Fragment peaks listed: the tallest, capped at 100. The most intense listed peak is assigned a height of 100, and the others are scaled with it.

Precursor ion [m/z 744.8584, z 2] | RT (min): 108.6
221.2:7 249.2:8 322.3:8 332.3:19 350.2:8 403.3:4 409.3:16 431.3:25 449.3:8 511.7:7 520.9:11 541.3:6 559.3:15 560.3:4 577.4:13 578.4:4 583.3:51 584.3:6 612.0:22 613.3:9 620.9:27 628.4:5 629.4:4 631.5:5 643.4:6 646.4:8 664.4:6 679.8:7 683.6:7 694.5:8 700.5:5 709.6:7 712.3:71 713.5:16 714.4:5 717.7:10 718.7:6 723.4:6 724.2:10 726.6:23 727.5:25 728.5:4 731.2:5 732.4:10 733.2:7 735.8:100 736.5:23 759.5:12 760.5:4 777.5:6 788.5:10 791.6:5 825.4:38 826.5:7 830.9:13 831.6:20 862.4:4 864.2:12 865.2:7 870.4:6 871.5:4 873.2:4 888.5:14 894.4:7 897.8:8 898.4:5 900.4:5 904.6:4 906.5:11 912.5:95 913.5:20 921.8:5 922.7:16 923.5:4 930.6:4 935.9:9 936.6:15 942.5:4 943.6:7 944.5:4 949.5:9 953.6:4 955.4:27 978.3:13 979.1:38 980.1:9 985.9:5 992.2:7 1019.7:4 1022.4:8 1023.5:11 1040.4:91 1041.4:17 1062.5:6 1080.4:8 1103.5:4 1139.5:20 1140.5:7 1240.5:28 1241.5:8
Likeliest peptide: TFTVQSLEC[Propionamide]SFR (very likely)
Modified residues: propionamide on C9
Theoretical neutral mass: 1487.7079 Da
Precursor mass error: -3.8 ppm
Explained intensity: 60%
Measured neutral mass: 1487.702 Da
Stretches of unproven order: S10-R12
Annotation: 409.3 = y3, 583.3 = y4, 712.3 = y5, 825.4 = y6, 912.5 = y7, 1040.4 = y8, 520.9 = y8++, 1139.5 = y9, 1240.5 = y10, 620.9 = y10++, 694.5 = y11++, 249.2 = b2, 350.2 = b3, 449.3 = b4, 577.4 = b5, 664.4 = b6, 777.5 = b7, 906.5 = b8, 1080.4 = b9, 894.4 = y7-H2O, 1023.5 = y8-NH3, 332.3 = b3-H2O, 431.3 = b4-H2O, 559.3 = b5-H2O, 646.4 = b6-H2O, 759.5 = b7-H2O, 888.5 = b8-H2O, 1062.5 = b9-H2O, 221.2 = a2, 735.8 = p-H2O++, 578.4 = b5 M+1, 584.3 = y4 M+1, 713.5 = y5 M+1, 826.5 = y6 M+1, 913.5 = y7 M+1, 1041.4 = y8 M+1, 1140.5 = y9 M+1, 1241.5 = y10 M+1

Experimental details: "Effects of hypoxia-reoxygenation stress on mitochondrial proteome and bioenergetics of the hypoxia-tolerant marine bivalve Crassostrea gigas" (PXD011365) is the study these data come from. Derived from Magallana gigas. The sample: material: gill mitochondria; extract: phosphoprotein-enriched mitochondrial proteins. Proteins were proteolysed with trypsin. Peptide fragmentation: CID. Fragment masses are of low resolution, good to about 0.5 m/z.